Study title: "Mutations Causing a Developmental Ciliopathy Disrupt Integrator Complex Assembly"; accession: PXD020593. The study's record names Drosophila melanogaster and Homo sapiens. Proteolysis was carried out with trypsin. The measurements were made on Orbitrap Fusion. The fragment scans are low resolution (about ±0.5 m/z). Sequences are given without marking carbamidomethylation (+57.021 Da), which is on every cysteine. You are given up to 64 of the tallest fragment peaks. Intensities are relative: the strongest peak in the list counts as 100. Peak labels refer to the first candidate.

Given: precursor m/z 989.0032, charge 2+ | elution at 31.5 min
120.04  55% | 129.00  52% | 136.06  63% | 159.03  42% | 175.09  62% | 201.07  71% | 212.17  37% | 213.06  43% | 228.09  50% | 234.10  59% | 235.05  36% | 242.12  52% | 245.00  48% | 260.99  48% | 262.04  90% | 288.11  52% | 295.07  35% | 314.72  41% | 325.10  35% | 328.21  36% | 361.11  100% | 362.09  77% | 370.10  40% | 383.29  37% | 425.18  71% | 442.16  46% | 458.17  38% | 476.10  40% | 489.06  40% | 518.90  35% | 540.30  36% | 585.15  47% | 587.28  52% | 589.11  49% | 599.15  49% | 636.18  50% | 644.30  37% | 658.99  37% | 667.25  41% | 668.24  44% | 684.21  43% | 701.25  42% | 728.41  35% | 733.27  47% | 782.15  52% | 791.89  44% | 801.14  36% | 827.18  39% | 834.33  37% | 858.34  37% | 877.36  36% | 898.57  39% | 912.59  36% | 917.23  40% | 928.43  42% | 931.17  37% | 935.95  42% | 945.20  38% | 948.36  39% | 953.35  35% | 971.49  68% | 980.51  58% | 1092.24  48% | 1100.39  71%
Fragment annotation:
m/z 175.09: y1
m/z 288.11: y2
m/z 425.18: y3
m/z 667.25: y5
m/z 953.35: y8
m/z 1100.39: y9
m/z 858.34: y14 2+
m/z 262.04: b2
m/z 361.11: b3
m/z 877.36: b7
m/z 245.00: b2-NH3
m/z 234.10: a2
m/z 120.04: F immonium
Top candidate: NFVLQQFFGNDELHLR (very strong, 99%)
Chemical formula: C91H133N25O25
Theoretical neutral mass: 1975.9904 Da
Mass error: +0.7 ppm
Bonds covered: 8 of 15
From protein: Protein virilizer (vir, Q9W1R5)
Protein positions: 475-490
Organism: Drosophila melanogaster
Stretches of unproven order: N1-F2, L4-F7, G9-D11, E12-L13